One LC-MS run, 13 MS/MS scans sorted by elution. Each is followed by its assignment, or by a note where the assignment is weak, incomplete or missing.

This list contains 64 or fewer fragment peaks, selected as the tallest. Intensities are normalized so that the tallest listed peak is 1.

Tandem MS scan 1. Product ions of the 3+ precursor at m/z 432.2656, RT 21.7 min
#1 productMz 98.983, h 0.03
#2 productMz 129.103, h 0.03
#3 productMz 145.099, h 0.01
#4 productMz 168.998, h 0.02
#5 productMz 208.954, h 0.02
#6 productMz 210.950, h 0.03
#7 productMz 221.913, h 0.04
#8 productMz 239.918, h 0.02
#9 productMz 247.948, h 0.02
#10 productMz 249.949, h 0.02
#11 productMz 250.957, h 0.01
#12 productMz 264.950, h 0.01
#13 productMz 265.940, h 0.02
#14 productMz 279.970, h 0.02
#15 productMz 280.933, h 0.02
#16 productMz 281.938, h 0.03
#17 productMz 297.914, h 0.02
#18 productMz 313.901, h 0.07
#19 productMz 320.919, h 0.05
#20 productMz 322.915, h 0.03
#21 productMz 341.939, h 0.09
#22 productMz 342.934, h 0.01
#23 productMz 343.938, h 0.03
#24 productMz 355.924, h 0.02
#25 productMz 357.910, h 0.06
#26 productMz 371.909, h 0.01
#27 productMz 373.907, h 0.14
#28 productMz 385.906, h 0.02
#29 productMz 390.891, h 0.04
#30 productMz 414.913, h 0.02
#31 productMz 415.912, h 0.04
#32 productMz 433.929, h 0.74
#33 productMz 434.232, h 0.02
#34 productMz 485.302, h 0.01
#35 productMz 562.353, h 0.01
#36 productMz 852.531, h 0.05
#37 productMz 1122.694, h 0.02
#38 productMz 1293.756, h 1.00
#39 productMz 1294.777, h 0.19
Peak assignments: 145.099 [y3²⁺], 485.302 [y5], 852.531 [y9], 1122.694 [y12], 129.103 [y1-H2O], 1294.777 [p]
Ranked matches:
- TAAAKPAAKPVAAK	90%
Backbone bonds with an ion: 4 of 13

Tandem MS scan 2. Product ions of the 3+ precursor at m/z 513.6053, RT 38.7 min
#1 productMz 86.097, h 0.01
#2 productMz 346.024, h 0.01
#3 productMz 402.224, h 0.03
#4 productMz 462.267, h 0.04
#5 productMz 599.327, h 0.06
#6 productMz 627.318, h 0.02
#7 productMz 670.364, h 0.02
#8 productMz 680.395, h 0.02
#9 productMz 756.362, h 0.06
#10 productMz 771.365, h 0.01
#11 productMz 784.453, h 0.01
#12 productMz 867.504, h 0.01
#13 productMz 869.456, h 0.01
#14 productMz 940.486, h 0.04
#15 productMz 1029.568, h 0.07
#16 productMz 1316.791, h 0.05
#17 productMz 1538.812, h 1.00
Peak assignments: 462.267 [y4], 599.327 [y5], 670.364 [y6], 627.318 [b6], 756.362 [b7], 869.456 [b8], 940.486 [b9], 1538.812 [p], 86.097 [imm(L/I)]
Ranked matches:
- ALGRNDELAHSSIR	90%
Backbone bonds with an ion: 5 of 13

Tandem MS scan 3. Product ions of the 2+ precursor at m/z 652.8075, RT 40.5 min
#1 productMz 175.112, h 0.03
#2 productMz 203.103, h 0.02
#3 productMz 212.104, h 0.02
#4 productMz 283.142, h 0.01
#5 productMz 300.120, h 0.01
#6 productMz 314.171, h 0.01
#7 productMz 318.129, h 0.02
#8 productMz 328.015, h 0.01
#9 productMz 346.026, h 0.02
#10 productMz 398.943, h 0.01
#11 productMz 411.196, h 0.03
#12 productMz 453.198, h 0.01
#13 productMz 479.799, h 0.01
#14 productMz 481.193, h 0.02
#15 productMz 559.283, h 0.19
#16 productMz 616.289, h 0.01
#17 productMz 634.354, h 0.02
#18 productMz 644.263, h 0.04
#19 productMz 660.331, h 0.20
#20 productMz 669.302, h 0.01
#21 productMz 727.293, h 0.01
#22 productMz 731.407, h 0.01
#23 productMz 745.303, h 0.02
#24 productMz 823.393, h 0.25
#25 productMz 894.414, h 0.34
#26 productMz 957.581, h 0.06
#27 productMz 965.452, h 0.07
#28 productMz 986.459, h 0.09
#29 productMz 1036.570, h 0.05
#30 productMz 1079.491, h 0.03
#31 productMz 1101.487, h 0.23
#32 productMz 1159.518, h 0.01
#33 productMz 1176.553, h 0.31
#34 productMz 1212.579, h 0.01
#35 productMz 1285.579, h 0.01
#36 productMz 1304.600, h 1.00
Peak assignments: 669.302 [y6], 894.414 [y8], 965.452 [y9], 1079.491 [y10], 1176.553 [y11], 411.196 [b5], 1159.518 [y11-NH3], 1304.600 [p], 283.142 [APN internal]
Ranked matches:
- GAPNAPQC[+57.0215]GFSAK	90%
Backbone bonds with an ion: 5 of 12
Probably mixed in: TTDYYTPSAER (2+), giving 203.103 [b2], 318.129 [b3], 481.193 [b4], 559.283 [y5], 660.331 [y6], 745.303 [b6], 823.393 [y7], 986.459 [y8], 1101.487 [y9]

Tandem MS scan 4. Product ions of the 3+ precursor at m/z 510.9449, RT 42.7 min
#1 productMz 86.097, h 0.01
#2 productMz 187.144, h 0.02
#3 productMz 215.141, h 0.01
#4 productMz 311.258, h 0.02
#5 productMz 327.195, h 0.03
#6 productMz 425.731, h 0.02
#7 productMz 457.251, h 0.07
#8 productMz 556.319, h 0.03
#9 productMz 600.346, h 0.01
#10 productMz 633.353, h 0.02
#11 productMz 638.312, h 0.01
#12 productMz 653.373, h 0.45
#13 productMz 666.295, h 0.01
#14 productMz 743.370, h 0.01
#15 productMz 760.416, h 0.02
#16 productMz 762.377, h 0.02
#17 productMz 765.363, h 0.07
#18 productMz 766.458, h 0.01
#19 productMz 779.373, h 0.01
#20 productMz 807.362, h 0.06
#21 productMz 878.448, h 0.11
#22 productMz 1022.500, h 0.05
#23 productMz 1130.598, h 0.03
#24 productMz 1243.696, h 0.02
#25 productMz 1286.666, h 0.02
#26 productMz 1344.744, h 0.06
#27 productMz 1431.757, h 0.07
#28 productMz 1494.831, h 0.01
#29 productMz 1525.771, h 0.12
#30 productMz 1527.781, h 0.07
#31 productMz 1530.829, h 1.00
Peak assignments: 457.251 [y4], 556.319 [y5], 653.373 [y6], 766.458 [y7], 1431.757 [y13], 765.363 [b7], 878.448 [b8], 86.097 [imm(L/I)]
Ranked matches:
- VGTNHQQLPVNAPR	90%
Backbone bonds with an ion: 5 of 13

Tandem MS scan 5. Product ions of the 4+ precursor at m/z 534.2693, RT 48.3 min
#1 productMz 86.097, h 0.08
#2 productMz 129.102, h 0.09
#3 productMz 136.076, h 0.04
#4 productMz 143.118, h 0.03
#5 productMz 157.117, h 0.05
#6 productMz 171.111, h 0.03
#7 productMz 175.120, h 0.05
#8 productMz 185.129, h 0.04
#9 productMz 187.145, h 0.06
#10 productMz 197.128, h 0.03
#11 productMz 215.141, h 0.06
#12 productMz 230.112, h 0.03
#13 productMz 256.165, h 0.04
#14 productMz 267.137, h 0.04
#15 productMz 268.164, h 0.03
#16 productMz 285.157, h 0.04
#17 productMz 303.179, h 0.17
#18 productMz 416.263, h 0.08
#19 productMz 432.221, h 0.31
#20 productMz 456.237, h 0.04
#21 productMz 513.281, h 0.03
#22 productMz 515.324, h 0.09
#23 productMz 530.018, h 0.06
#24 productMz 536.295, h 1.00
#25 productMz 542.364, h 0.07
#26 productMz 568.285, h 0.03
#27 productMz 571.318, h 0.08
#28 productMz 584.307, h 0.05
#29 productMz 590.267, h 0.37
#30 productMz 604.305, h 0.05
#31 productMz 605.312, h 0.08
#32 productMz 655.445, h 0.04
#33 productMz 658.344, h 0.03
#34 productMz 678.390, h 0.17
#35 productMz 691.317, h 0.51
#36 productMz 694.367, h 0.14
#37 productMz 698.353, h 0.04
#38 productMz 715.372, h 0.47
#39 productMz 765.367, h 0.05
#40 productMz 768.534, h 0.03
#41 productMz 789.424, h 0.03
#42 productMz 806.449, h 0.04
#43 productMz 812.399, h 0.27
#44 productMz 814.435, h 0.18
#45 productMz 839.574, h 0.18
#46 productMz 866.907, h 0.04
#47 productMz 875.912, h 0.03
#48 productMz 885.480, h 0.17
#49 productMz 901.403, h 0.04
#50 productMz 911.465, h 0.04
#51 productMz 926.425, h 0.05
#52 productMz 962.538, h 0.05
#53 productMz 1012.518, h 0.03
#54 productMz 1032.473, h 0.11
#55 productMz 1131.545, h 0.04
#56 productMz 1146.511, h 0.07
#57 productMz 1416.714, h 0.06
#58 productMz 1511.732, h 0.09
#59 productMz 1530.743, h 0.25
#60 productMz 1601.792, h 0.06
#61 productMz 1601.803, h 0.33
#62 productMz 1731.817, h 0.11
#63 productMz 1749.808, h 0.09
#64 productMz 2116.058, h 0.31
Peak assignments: 175.120 [y1], 303.179 [y3], 432.221 [y4], 267.137 [y5²⁺], 604.305 [y6], 765.367 [y15²⁺], 1749.808 [y17], 215.141 [b2], 1416.714 [b14], 1530.743 [b15], 1601.792 [b16], 1511.732 [y15-H2O], 1731.817 [y17-H2O], 866.907 [y17-NH3²⁺], 197.128 [b2-H2O], 268.164 [b3-H2O], 187.145 [a2], 530.018 [p-NH3⁴⁺], 86.097 [imm(L/I)], 136.076 [imm(Y)]
Ranked matches:
- ITAVGYGESRPVADNATEAGR	90%
Backbone bonds with an ion: 9 of 20

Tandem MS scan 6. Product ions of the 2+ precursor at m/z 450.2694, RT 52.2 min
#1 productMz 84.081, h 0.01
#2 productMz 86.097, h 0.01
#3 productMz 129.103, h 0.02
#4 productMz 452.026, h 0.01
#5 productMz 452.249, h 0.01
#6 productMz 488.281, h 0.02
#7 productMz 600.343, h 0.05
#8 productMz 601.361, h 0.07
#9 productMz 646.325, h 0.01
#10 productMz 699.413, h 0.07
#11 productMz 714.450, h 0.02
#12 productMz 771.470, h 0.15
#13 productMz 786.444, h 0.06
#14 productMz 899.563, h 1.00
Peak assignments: 600.343 [y6], 699.413 [y7], 786.444 [y8], 86.097 [imm(L/I)]
Ranked matches:
- ISVGSPLAR	65%
- ISVGSPIAR	25%
The sequence fits with Ile and with Leu.

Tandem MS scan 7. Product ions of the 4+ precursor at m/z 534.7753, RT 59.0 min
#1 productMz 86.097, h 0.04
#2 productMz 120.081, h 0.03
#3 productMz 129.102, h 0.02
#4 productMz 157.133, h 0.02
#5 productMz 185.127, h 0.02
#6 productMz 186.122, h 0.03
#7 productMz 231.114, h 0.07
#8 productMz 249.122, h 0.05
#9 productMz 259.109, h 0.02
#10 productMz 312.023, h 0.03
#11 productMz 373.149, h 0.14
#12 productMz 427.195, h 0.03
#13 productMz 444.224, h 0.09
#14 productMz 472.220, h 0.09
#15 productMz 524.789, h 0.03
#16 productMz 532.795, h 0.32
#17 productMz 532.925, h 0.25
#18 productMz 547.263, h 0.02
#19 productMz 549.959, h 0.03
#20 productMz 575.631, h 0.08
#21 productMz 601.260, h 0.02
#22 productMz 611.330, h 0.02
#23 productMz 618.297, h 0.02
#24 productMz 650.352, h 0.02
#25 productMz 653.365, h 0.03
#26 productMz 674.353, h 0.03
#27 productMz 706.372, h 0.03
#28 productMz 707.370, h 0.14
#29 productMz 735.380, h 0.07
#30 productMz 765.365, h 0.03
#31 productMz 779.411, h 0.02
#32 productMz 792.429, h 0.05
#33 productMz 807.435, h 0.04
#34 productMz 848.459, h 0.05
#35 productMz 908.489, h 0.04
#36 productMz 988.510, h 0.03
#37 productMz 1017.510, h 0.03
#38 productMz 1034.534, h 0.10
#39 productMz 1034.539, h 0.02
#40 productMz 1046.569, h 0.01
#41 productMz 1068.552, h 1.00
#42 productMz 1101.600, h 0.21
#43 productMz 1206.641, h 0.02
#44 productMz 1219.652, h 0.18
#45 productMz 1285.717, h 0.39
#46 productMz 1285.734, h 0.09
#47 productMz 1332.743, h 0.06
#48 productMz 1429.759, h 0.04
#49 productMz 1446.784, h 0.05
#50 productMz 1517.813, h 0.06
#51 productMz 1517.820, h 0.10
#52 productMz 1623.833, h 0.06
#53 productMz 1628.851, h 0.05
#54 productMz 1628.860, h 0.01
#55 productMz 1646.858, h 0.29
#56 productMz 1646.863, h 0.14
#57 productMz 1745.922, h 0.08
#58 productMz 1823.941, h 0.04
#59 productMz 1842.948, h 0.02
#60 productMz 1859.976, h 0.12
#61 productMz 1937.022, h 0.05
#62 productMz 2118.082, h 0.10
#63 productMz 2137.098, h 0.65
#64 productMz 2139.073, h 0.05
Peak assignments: 1034.539 [y8], 1219.652 [y10], 1332.743 [y11], 1446.784 [y12], 1517.820 [y13], 1646.863 [y14], 1745.922 [y15], 1859.976 [y16], 1017.510 [y8-NH3], 1429.759 [y12-NH3], 1628.851 [y14-H2O], 1842.948 [y16-NH3], 259.109 [b2-H2O], 373.149 [b3-H2O], 472.220 [b4-H2O], 601.260 [b5-H2O], 249.122 [a2], 1068.552 [p²⁺], 86.097 [imm(L/I)], 120.081 [imm(F)]
Ranked matches:
- EFNVEANIGKPQVSYRER	90%
Backbone bonds with an ion: 8 of 17

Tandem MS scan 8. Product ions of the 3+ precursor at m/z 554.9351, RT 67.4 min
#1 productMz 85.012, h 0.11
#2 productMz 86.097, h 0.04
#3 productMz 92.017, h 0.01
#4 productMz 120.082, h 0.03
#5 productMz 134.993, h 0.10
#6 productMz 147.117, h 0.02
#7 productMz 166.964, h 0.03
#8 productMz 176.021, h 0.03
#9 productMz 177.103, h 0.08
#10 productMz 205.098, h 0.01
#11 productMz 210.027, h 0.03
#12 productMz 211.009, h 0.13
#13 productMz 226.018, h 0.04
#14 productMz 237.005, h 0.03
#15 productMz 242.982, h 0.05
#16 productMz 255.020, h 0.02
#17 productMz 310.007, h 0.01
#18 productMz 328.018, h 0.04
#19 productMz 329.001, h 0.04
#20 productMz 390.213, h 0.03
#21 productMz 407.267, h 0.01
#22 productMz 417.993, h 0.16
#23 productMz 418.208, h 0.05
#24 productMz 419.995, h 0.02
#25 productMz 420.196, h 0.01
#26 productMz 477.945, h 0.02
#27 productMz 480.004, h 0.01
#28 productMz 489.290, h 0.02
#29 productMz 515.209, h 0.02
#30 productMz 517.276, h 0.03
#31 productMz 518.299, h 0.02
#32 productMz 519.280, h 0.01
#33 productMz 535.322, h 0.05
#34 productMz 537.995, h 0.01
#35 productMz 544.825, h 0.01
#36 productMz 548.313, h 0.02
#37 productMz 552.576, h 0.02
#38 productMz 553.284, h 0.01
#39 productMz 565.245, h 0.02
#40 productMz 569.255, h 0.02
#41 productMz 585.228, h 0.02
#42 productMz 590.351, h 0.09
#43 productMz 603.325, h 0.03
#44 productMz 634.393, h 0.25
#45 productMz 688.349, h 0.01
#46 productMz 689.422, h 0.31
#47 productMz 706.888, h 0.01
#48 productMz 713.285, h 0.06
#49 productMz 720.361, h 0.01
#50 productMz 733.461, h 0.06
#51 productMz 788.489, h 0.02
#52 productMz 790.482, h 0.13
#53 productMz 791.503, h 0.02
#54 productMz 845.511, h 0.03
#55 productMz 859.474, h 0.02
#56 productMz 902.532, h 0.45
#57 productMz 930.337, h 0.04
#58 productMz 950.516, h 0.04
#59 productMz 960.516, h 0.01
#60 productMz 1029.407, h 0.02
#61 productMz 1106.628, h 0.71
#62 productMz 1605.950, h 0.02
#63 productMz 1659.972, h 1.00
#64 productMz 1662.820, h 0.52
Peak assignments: 407.267 [y3], 535.322 [y4], 634.393 [y5], 733.461 [y6], 790.482 [y7], 950.516 [y8], 585.228 [b6], 713.285 [b7], 930.337 [b9], 1029.407 [b10], 515.209 [b10²⁺], 518.299 [y4-NH3], 86.097 [imm(L/I)], 120.082 [imm(F)]
Ranked matches:
- AMGHGMQC[+57.0215]GVVQFIK	90%
Backbone bonds with an ion: 7 of 14
Probably mixed in: GFGGVVTQLTK (2+), giving 205.098 [b2], 418.208 [b5], 517.276 [b6], 590.351 [y5], 689.422 [y6], 788.489 [y7], 845.511 [y8], 859.474 [b9], 902.532 [y9], 960.516 [b10]

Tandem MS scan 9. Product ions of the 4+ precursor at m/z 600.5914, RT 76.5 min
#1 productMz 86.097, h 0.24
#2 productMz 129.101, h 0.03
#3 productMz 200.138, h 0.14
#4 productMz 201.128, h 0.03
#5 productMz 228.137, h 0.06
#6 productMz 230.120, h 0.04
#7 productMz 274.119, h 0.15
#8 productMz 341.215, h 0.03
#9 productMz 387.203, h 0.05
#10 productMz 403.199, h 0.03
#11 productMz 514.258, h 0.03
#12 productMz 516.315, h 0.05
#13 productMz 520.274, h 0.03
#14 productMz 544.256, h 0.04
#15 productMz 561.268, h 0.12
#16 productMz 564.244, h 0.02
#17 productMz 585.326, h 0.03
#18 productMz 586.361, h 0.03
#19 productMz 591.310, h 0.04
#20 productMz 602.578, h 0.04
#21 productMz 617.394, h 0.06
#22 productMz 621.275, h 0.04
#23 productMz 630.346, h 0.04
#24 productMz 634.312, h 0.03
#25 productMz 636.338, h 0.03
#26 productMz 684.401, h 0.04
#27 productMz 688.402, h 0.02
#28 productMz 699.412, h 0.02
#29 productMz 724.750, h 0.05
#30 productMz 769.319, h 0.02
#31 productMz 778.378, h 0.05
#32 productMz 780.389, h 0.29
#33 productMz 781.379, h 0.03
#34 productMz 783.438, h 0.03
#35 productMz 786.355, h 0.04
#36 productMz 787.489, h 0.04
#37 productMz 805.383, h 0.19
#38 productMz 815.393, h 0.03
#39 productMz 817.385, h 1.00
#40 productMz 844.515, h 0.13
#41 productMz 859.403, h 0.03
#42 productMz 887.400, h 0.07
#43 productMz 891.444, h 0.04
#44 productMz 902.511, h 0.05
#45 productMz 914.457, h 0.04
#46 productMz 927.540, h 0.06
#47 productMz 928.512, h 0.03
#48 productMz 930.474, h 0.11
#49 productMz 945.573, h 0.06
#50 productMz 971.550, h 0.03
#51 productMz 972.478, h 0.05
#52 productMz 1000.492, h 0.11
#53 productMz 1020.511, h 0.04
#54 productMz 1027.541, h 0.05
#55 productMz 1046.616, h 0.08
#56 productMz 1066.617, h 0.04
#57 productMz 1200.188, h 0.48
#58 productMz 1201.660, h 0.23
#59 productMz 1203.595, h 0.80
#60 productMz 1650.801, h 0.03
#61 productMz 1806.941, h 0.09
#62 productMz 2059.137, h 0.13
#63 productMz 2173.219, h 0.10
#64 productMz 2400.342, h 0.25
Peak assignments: 617.394 [y6], 787.489 [y8], 844.515 [y9], 945.573 [y10], 1046.616 [y11], 2059.137 [y21], 724.750 [y22³⁺], 228.137 [b2], 341.215 [b3], 129.101 [y1-H2O], 200.138 [a2], 86.097 [imm(L/I)]
Ranked matches:
- NLLGSLQKGDEVVTTGGIAGKITK	90%
Backbone bonds with an ion: 7 of 23

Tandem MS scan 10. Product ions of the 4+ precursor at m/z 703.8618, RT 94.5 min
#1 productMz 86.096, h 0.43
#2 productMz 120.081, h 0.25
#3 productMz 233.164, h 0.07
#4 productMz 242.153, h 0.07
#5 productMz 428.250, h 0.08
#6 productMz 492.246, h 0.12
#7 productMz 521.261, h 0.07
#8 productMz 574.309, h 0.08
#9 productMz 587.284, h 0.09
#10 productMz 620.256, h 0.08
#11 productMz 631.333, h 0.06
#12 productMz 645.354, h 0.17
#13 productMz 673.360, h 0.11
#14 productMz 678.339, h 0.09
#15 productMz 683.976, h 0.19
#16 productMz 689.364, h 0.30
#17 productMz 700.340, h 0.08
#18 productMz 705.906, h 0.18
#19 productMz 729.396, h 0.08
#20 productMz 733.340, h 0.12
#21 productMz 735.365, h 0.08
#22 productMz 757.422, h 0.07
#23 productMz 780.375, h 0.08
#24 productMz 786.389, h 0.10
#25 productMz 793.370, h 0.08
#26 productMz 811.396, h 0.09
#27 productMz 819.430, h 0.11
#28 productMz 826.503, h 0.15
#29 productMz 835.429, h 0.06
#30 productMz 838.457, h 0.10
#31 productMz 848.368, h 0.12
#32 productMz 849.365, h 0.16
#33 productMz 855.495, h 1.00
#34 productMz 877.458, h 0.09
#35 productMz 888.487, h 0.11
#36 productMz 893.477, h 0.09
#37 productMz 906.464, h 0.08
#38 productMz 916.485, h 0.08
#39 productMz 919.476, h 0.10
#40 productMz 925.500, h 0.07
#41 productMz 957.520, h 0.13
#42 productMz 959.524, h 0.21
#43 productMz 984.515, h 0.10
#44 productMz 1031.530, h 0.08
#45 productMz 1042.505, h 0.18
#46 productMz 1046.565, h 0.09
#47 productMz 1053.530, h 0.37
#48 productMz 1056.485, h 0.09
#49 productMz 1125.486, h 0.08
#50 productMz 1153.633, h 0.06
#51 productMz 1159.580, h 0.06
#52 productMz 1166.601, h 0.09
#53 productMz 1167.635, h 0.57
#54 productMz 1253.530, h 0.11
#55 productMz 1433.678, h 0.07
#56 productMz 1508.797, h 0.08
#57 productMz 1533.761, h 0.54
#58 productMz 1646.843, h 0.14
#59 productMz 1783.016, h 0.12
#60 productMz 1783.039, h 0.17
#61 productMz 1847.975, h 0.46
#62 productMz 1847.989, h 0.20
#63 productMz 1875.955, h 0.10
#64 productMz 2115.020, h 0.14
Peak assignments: 492.246 [y4], 678.339 [y5], 1042.505 [y8], 1533.761 [y13], 1646.843 [y14], 1053.530 [b9], 1166.601 [b10], 835.429 [b15²⁺], 428.250 [y4-CH4SO], 631.333 [b11-H2O²⁺], 877.458 [b16-NH3²⁺], 233.164 [a2], 86.096 [imm(L/I)], 120.081 [imm(F)]
Ranked matches:
- FLKEGSYLDLLTSTTTHNIWPM[+15.9949]TK	90%
Backbone bonds with an ion: 7 of 23

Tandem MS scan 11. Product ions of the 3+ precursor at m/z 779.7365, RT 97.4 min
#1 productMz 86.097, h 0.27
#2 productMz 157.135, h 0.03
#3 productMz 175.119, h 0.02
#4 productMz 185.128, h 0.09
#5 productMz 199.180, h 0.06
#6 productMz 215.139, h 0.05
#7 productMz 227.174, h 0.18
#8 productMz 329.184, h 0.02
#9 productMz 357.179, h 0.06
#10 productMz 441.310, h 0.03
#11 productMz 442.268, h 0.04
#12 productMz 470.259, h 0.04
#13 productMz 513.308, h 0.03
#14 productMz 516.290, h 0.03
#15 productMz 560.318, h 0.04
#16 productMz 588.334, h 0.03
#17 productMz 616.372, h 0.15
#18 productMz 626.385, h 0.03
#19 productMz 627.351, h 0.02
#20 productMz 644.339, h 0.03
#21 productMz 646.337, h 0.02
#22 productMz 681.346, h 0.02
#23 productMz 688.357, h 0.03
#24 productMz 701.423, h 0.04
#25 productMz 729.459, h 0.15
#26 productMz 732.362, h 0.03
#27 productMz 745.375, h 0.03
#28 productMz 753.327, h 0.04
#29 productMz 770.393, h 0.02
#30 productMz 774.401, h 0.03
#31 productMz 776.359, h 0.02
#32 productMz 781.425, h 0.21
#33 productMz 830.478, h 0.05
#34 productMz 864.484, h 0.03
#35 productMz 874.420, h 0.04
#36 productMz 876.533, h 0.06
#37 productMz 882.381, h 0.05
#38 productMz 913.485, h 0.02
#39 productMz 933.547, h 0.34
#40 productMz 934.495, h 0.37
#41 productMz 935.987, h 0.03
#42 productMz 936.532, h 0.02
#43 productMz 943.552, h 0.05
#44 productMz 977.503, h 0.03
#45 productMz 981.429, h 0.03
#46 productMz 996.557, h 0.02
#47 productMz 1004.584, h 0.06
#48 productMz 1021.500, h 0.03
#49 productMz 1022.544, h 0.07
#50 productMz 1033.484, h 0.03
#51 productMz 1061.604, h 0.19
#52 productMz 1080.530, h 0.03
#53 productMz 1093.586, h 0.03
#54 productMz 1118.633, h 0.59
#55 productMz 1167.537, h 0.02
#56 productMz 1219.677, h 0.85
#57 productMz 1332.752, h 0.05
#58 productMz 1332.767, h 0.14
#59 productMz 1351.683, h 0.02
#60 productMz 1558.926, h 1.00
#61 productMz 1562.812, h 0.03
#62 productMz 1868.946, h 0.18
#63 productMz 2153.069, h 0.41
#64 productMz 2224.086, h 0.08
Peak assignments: 588.334 [y6], 701.423 [y7], 864.484 [y8], 1022.544 [y10], 1093.586 [y11], 2153.069 [y21], 2224.086 [y22], 185.128 [b2], 357.179 [b4], 470.259 [b5], 157.135 [a2], 329.184 [a4], 442.268 [a5], 86.097 [imm(L/I)]
Ranked matches:
- LAGDLPADFSEKASAYIAEVAAK	90%
Backbone bonds with an ion: 9 of 22

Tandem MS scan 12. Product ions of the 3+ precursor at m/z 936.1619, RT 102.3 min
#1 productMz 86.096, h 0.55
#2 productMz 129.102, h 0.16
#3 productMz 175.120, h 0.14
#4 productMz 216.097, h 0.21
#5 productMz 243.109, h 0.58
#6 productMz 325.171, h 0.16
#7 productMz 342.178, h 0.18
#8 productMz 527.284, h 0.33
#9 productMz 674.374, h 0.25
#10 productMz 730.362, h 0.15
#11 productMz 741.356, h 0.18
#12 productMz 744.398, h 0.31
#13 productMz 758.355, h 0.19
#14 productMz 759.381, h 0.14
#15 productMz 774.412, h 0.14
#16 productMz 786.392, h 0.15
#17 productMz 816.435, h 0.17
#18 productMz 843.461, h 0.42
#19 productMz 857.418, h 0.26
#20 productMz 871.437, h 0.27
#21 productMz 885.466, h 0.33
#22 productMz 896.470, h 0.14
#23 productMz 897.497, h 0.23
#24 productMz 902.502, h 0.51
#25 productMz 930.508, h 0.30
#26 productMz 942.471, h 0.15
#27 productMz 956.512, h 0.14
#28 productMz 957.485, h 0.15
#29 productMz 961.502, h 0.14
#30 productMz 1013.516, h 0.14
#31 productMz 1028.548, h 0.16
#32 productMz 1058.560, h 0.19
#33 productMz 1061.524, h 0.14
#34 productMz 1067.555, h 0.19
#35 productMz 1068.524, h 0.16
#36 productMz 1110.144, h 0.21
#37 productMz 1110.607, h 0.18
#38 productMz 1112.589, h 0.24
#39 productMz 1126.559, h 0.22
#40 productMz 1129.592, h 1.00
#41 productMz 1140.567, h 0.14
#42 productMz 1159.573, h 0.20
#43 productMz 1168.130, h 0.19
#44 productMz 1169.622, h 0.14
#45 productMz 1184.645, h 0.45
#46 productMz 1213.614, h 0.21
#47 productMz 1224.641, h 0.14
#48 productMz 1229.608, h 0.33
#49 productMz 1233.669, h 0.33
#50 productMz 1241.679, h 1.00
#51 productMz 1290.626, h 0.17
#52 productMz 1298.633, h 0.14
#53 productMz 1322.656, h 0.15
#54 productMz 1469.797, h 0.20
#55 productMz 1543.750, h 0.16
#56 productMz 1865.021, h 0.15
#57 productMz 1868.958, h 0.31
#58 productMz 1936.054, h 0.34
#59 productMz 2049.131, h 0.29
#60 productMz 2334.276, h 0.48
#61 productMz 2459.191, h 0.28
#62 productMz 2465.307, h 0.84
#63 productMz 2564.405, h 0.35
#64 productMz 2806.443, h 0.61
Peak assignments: 175.120 [y1], 816.435 [y7], 1241.679 [y11], 1469.797 [y13], 897.497 [y16²⁺], 1865.021 [y17], 1936.054 [y18], 2049.131 [y19], 1110.144 [y21²⁺], 2334.276 [y22], 2465.307 [y23], 2564.405 [y24], 243.109 [b2], 342.178 [b3], 758.355 [b7], 871.437 [b8], 942.471 [b9], 1013.516 [b10], 1224.641 [y11-NH3], 730.362 [a7], 86.096 [imm(L/I)]
Ranked matches:
- NQVMDGLLAANPIEVPKSLLANEVDR	75%
- NQVMDGLLAANPIEVPKALLSNEVDR	10%
More than one peptide fits the precursor and some of the fragments.

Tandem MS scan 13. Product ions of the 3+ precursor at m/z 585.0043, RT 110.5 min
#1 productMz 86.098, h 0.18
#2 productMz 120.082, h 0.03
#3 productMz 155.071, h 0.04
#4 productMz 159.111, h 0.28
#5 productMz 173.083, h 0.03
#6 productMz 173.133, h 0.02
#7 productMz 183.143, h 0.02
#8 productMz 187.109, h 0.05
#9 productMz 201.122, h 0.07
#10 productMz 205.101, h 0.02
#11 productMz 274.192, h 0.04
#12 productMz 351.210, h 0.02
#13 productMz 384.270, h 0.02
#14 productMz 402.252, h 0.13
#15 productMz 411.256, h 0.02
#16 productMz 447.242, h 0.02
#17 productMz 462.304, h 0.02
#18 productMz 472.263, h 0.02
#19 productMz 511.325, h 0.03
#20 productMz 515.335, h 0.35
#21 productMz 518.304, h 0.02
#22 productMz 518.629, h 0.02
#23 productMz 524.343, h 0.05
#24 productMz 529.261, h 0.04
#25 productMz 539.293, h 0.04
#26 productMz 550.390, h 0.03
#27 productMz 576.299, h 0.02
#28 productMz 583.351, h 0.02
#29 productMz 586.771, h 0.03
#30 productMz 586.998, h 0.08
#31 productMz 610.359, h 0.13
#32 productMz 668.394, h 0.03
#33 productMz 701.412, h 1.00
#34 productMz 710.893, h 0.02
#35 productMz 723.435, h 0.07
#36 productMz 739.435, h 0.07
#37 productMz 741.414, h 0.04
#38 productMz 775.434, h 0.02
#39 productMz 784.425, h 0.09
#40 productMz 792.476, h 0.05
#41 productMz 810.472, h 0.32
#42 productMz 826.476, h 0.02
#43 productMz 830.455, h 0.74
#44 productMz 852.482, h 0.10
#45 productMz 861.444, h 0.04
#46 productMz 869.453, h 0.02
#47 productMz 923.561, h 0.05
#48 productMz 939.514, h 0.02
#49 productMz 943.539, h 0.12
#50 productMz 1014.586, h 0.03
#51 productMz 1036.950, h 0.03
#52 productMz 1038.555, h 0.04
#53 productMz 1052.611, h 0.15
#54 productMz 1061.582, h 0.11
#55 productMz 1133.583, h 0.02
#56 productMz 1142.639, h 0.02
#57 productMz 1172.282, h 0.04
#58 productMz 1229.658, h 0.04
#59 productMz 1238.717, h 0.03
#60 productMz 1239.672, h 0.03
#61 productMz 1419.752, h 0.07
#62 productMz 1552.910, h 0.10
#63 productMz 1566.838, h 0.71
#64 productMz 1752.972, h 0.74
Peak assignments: 274.192 [y2], 402.252 [y3], 515.335 [y4], 701.412 [y5], 351.210 [y5²⁺], 830.455 [y6], 943.539 [y7], 472.263 [y7²⁺], 1014.586 [y8], 1142.639 [y10], 1229.658 [y11], 1552.910 [y14], 518.304 [y14³⁺], 201.122 [b2], 411.256 [b4], 524.343 [b5], 668.394 [b7], 739.435 [b8], 810.472 [b9], 923.561 [b10], 1052.611 [b11], 792.476 [b9-H2O], 86.098 [imm(L/I)]
Ranked matches:
- LSPLLSGAALEWLQVR	99%
Backbone bonds with an ion: 12 of 15

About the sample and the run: The sample material stems from Pseudomonas fluorescens. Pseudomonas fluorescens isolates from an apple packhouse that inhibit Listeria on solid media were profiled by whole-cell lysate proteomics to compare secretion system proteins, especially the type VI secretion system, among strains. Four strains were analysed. Sample details: material: cells; medium: BHI broth; time: 24 h growth; extract: whole-cell lysate, tryptic digest. Proteins were cut into peptides with trypsin. Spectrometer: TripleTOF 6600.